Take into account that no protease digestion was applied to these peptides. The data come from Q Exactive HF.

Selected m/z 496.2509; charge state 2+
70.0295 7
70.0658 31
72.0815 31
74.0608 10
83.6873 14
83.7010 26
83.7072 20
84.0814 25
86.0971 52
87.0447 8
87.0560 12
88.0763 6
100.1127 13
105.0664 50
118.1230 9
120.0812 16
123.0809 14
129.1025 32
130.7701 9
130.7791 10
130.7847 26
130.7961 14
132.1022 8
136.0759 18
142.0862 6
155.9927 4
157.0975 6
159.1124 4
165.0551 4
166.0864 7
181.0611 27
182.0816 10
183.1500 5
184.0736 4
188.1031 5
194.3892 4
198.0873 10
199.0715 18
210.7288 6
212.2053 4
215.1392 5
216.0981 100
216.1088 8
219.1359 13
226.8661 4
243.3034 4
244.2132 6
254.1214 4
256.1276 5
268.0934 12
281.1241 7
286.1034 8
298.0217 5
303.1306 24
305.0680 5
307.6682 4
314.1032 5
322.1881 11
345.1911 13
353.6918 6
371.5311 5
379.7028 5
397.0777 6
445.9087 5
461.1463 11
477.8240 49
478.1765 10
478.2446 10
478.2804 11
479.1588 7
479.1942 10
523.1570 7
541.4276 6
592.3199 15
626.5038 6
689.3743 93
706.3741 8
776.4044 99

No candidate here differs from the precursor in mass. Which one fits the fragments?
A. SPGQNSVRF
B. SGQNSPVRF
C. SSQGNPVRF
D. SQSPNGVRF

D
Matched ions (b and y): 2 for A, 2 for B, 5 for C and 9 for D.

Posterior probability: 99%
Ions assigned:
imm P: 70.07
imm V: 72.08
imm N: 87.06
imm F: 120.08
GV-CO internal: 129.10
GV internal: 157.10
y1: 166.09
a2: 188.10
b2-H2O: 198.09
b2-NH3: 199.07
b2: 216.10
b3-NH3: 286.10
b3: 303.13
y2: 322.19
y6^2+: 345.19
y7-H2O^2+: 379.70
y4: 478.28
y5: 592.32
y6: 689.37
y7: 776.40